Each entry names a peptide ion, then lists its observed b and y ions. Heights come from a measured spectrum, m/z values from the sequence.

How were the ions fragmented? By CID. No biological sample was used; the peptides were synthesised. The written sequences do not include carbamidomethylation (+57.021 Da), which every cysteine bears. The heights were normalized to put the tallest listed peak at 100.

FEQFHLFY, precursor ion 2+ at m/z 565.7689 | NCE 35
949.457   100 b7,
475.232   56 b7^2+,
854.420   55 y6,
802.388   35 b6,
182.081   30 y1,
277.118   29 b2,
552.245   29 b4,
329.150   20 y2,
726.361   19 y5,
689.304   14 b5,
405.177   10 b3,
579.293   10 y4,
401.698   6 b6^2+,
983.462   6 y7,
442.234   5 y3,
427.713   4 y6^2+,
492.235   4 y7^2+

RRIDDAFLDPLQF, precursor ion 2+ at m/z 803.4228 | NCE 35
1102.564   100 b9,
504.282   59 y4,
551.786   46 b9^2+,
720.883   37 b12^2+,
656.347   12 b5,
541.320   10 b4,
619.309   8 y5,
294.145   7 y2,
950.498   6 y8,
987.537   4 b8,
1065.525   3 y9,
494.272   2 b8^2+,
732.393   2 y6,
407.229   1 y3,
727.385   1 b6

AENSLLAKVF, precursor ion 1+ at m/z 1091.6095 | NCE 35
926.531   100 b9,
699.367   10 b7,
827.462   10 b8,
891.530   8 y8,
628.330   6 b6,
464.287   3 y4,
515.246   3 b5,
393.250   2 y3,
577.371   2 y5

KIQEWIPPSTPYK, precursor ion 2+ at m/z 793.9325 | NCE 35
902.498   100 y8,
1088.578   77 y9,
1180.636   63 b10,
407.229   56 y3,
685.367   47 b5,
692.361   44 y6,
1217.620   44 y10,
789.414   37 y7,
595.309   33 y5,
729.885   30 y12^2+,
1345.679   30 y11,
1458.763   23 y12,
508.277   19 y4,
540.298   19 b9^2+,
798.451   19 b6,
499.287   16 b4,
895.504   16 b7,
1079.588   14 b9,
370.245   9 b3,
1440.752   9 b12,
639.348   7 b11^2+,
242.186   5 b2,
310.176   5 y2,
496.782   5 b8^2+,
673.343   5 y11^2+,
720.880   5 b12^2+

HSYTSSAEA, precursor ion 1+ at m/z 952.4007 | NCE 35
863.353   100 b8,
734.310   31 b7,
663.273   12 b6,
728.310   9 y7,
576.241   6 b5,
489.209   5 b4,
388.162   2 b3,
815.342   2 y8,
464.199   1 y5,
565.246   1 y6

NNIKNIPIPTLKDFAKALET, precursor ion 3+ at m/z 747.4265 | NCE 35
667.372   100 y12^2+,
950.051   71 y17^2+,
907.536   68 b8,
697.399   56 b6,
996.586   55 b18^2+,
772.440   51 y14^2+,
894.457   40 y8,
731.425   34 b13^2+,
904.525   31 b16^2+,
1006.593   26 y18^2+,
886.004   23 y16^2+,
632.361   22 y6,
840.478   22 b15^2+,
1022.552   22 y9,
342.177   21 b3,
673.911   21 b12^2+,
828.982   16 y15^2+,
568.322   15 y10^2+,
1004.589   13 b9,
584.315   12 b5,
779.430   12 y7,
561.324   11 y5,
511.779   10 y9^2+,
553.322   10 b10^2+,
940.044   10 b17^2+,
1333.736   10 y12,
454.272   9 b8^2+,
609.864   9 b11^2+,
229.093   8 b2,
397.730   8 b7^2+,
618.845   8 y11^2+,
794.452   8 b7,
1218.720   8 b11,
470.272   7 b4,
1105.636   6 b10,
723.914   5 y13^2+,
1236.683   5 y11,
433.229   4 y4,
804.959   4 b14^2+,
1063.615   4 y19^2+,
249.108   2 y2,
292.661   2 b5^2+,
502.798   2 b9^2+,
1135.636   2 y10,
362.192   1 y3,
1543.873   1 y14

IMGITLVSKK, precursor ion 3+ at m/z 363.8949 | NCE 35
488.797   100 y9^2+,
423.276   55 y8^2+,
245.132   13 b2,
461.308   8 y4,
415.237   5 b4,
231.158   4 y4^2+,
338.224   4 y6^2+,
629.369   3 b6,
675.440   3 y6,
394.766   2 y7^2+,
516.285   2 b5,
574.392   2 y5,
147.113   1 y1

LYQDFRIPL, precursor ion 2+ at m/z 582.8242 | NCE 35
936.494   100 b7,
229.155   65 y2,
888.494   54 y7,
444.751   36 y7^2+,
760.435   35 y6,
517.277   21 b8^2+,
277.155   16 b2,
645.408   16 y5,
823.410   16 b6,
526.282   14 y8^2+,
342.239   11 y3,
405.213   11 b3,
498.340   11 y4,
520.240   10 b4,
468.751   4 b7^2+,
667.309   4 b5,
412.208   3 b6^2+,
249.674   2 y4^2+

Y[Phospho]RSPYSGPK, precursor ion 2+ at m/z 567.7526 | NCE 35
747.286   100 b5,
648.335   96 y6,
735.367   95 y7,
891.468   95 y8,
388.219   92 y4,
301.187   71 y3,
244.166   64 y2,
400.138   41 b2,
487.170   30 b3,
551.282   29 y5,
834.318   20 b6,
446.173   19 b7^2+,
494.700   11 b8^2+,
584.223   6 b4,
988.392   5 b8,
324.671   3 y6^2+,
417.663   3 b6^2+,
374.147   1 b5^2+

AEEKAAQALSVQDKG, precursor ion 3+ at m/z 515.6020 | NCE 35
633.320   100 y6,
456.743   67 b9^2+,
799.394   43 b8,
400.201   32 b8^2+,
447.220   29 y4,
546.288   26 y5,
500.259   22 b10^2+,
672.859   22 y13^2+,
364.682   17 b7^2+,
735.383   15 b14^2+,
373.706   13 y7^2+,
728.357   13 b7,
613.822   12 b12^2+,
671.336   12 b13^2+,
746.404   12 y7,
817.441   10 y8,
201.087   7 b2,
317.164   7 y6^2+,
319.161   7 y3,
912.479   7 b9,
458.225   6 b4,
409.224   5 y8^2+,
600.299   5 b6,
473.254   4 y9^2+,
549.793   4 b11^2+,
529.262   3 b5,
204.134   2 y2,
273.648   2 y5^2+,
330.130   2 b3,
608.338   2 y12^2+,
737.381   2 y14^2+,
999.511   2 b10

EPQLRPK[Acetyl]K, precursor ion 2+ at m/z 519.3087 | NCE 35
454.787   100 y7^2+,
406.261   14 y6^2+,
414.271   13 y3,
891.505   10 b7,
570.372   9 y4,
683.456   6 y5,
317.218   5 y2,
624.346   5 b5,
446.256   4 b7^2+,
721.399   3 b6,
811.515   3 y6,
285.690   2 y4^2+,
908.568   2 y7,
342.232   1 y5^2+,
468.245   1 b4

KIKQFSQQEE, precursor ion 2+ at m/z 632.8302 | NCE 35
559.304   100 b9^2+,
860.499   47 b7,
1023.474   41 y8,
988.557   40 b8,
645.408   33 b5,
568.783   31 y9^2+,
620.252   26 y5,
1136.558   26 y9,
370.281   24 b3,
732.440   23 b6,
533.220   22 y4,
242.186   20 b2,
767.321   19 y6,
895.379   19 y7,
405.162   16 y3,
494.782   16 b8^2+,
498.340   15 b4,
277.103   7 y2,
1117.600   7 b9,
430.753   6 b7^2+